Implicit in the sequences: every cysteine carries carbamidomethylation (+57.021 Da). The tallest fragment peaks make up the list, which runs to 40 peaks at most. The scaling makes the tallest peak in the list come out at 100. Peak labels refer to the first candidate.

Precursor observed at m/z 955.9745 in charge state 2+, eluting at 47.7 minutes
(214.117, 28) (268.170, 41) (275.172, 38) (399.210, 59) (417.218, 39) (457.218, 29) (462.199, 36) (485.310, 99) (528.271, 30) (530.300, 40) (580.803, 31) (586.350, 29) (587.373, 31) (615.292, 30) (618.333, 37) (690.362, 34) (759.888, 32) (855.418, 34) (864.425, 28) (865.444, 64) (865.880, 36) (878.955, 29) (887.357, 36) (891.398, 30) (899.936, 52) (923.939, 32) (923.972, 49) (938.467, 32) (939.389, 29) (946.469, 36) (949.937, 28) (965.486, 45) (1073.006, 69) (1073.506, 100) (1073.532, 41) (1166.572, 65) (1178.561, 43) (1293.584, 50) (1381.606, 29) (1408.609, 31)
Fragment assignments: [(275.172, "y2 +QK"), (485.310, "y4 +PL"), (586.350, "y5 +T"), (864.425, "y7 +MM(ox)"), (965.486, "y8 +T"), (417.218, "b4"), (530.300, "b5 +I"), (946.469, "b9"), (1178.561, "b11 +TM"), (268.170, "b3-H2O"), (399.210, "b4-H2O"), (1408.609, "b13-H2O"), (923.972, "precursor-CH4SO^2")]
Matches:
- IATMISEAETMM(ox)TPLQK	low, 55%
- IATMISEAETM(ox)MTPLQK	low, 40%
Protein: Potassium-transporting ATPase ATP-binding subunit (NEF87_001576, A0ABY6HPD0)
Position in protein: 242-258
Neutral mass: 1909.934 Da

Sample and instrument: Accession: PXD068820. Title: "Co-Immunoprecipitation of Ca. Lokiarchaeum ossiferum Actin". Material from Candidatus Lokiarchaeum ossiferum was analysed. Conditions of this sample: material: formaldehyde-crosslinked cell lysate; treatment: IgG beads (control); extract: immunoprecipitation, on-bead digest. Peptides were generated by digestion with trypsin. Mass spectrometer: timsTOF HT.